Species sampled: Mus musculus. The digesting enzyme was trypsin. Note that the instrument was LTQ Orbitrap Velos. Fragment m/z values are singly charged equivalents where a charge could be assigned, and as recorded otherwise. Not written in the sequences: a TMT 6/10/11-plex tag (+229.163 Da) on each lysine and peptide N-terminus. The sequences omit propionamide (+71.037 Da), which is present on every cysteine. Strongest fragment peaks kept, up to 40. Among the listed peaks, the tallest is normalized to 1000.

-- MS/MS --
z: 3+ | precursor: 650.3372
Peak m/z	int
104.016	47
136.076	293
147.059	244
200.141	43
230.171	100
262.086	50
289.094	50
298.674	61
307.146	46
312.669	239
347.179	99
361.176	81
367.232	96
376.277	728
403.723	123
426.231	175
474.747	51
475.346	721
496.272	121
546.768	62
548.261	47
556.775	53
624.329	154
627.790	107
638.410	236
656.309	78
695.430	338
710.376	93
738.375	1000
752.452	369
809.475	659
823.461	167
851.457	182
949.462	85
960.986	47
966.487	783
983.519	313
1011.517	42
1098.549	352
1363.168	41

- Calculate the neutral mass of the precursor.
  1947.990 Da. Working: subtract the proton mass 1.00728 from the m/z, then multiply by 3.

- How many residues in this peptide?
  13 amino acid residues.

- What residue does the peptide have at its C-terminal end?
  The residue is lysine (K).

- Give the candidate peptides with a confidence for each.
  HEQNIDCGGGYVK (prob. 99%)

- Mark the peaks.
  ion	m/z
y1	376.277
y2	475.346
y3	638.410
y4	695.430
y5	752.452
y6	809.475
y7	983.519
y8	1098.549
b1	367.232
b2	496.272
b3	624.329
b3++	312.669
b4	738.375
b5	851.457
b5++	426.231
b6	966.487
b9++	627.790
b10++	656.309
b4-NH3++	361.176
b6-NH3	949.462
b6-H2O++	474.747
a4	710.376
a5	823.461
internal CGG	289.094
imm Y	136.076
intact tag	230.171

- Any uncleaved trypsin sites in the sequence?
  No missed cleavages.

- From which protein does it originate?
  Calreticulin (Calr, P14211), residues 99 to 111.

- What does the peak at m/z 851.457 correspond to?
  The ion at m/z 851.457 is b5, corresponding to the first 5 residues (HEQNI), charge 1+.

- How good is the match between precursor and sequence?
  Error in ppm: +1.0 (calculated m/z 650.3366).